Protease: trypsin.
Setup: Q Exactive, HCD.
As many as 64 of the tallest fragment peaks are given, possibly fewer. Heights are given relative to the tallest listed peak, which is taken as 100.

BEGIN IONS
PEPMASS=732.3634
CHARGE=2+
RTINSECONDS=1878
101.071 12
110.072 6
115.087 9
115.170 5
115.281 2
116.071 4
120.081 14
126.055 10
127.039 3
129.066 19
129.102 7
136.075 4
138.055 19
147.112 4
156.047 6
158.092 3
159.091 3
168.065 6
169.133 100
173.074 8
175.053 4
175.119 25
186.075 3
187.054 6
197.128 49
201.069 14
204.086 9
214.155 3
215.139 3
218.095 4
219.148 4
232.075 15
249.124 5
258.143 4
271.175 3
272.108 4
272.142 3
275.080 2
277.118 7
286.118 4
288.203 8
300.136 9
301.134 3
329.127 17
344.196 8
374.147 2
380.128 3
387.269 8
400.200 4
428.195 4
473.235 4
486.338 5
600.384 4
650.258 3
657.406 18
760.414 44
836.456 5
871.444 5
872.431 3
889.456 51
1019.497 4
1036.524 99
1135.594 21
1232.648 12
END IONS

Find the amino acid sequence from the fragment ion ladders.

Charge 2+ and m/z 732.3634 put the neutral mass of the precursor at 1462.712 Da.

y ions: C-terminus first, starting mass water plus a proton (19.018):
y1 175.119: +156.101 = R
y2 288.203: +113.084 = L/I
y3 387.269: +99.066 = V
y4 486.338: +99.069 = V
y5 600.384: +114.046 = N
y6 657.406: +57.022 = G
y7 760.414: +103.008 = C
y8 889.456: +129.042 = E
y9 1036.524: +147.068 = F
y10 1135.594: +99.070 = V
y11 1232.648: +97.054 = P
From the final y ion to the full peptide (MH+): 231.07 = tentatively A + C(+57.02), order unknown

The b ladder begins at 1.007 (a proton) and is read from the N-terminus:
b ion 129.066: +128.059 = tentatively Q, or A + G, order unknown
b ion 232.075: +103.009 = C
b ion 329.127: +97.052 = P
b ion 428.195: +99.068 = V

Reading, N- to C-terminus: [128.059 Da]CPVFECGNVVLR (unresolved stretches are given as masses). Read L as L or I.

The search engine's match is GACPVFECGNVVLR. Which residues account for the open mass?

128.059 = GA (calculated 128.059)
Total: 1462.706 Da calculated, 1462.712 Da from the precursor.

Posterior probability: 0.99
Fragment assignments:
mz,ion
101.07,a2
120.08,F immonium
129.07,b2
158.09,y1-17
169.13,internal PV-28
173.07,internal CP-28
175.05,internal AC
175.12,y1
197.13,internal PV
201.07,internal CP
232.08,b3
249.12,internal FE-28
271.18,y2-17
272.11,internal ACP
275.08,internal CGN
277.12,internal FE
288.20,y2
300.14,internal CPV
301.13,a4
329.13,b4
344.20,internal PVF
374.15,internal CGNV
380.13,internal FEC
387.27,y3
400.20,a5
428.20,b5
486.34,y4
600.38,y5
657.41,y6
760.41,y7
871.44,y8-18
872.43,y8-17
889.46,y8
1019.50,y9-17
1036.52,y9
1135.59,y10
1232.65,y11